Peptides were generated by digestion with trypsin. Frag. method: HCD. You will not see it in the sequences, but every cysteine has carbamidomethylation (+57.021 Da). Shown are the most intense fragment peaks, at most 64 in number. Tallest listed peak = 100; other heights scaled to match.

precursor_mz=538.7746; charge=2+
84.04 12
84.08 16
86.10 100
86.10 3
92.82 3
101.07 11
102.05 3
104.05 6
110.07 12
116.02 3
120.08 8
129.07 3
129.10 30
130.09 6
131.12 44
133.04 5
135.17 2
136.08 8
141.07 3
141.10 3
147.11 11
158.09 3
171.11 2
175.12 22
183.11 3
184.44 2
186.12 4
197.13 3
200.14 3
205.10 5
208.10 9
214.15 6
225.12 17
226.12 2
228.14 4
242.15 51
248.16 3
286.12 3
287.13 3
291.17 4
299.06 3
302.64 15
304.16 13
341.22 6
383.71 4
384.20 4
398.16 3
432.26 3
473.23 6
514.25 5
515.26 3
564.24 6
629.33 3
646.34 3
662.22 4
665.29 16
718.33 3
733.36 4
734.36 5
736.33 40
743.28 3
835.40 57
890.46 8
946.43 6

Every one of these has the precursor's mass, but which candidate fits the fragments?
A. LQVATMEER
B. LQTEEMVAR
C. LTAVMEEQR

A (LQVATMEER).

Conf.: 0.99
Interpreted peaks:
86.10,Imm-L/I
835.40,y7
242.15,b2
736.33,y6
175.12,y1
225.12,b2-NH3
665.29,y5
304.16,y2
84.04,Imm-E-H2O
101.07,Imm-Q
564.24,y4
473.23,y8-H2O^2+
946.43,y8-NH3
341.22,b3
104.05,Imm-M
214.15,a2
228.14,internal QV
158.09,y1-NH3
102.05,Imm-E
287.13,y2-NH3
200.14,internal QV-CO
171.11,internal VA